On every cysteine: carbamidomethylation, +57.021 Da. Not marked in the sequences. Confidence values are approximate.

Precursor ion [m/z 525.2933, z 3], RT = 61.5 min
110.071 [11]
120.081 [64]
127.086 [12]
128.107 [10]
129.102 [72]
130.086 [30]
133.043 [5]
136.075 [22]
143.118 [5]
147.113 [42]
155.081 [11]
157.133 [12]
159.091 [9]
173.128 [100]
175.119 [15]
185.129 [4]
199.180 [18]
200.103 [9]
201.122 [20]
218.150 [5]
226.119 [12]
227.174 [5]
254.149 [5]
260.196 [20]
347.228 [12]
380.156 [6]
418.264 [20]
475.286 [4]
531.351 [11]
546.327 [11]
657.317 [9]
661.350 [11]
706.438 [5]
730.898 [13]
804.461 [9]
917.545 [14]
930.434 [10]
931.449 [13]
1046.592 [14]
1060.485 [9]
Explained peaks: 129.102 -> y1-H2O | 130.086 -> y1-NH3 | 133.043 -> immonium C(cam) | 143.118 -> a2 | 147.113 -> y1 | 201.122 -> y4-NH3 2+ | 260.196 -> y2 | 347.228 -> y3 | 418.264 -> y4 | 531.351 -> y5 | 657.317 -> b6 | 730.898 -> y13 2+ | 804.461 -> y7 | 917.545 -> y8 | 930.434 -> b8 | 1046.592 -> y9
Peptide candidates:
1) IGDNKELCLIASIK [35%]
2) IGDNKEICLIASIK [30%]
3) IGDNKELCLLASIK [30%]
Measured neutral mass: 1572.858 Da

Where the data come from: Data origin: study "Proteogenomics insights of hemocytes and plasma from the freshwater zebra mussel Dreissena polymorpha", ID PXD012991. Sample: Dreissena polymorpha. Digestion enzyme: trypsin. What were the spectra measured on? Q Exactive.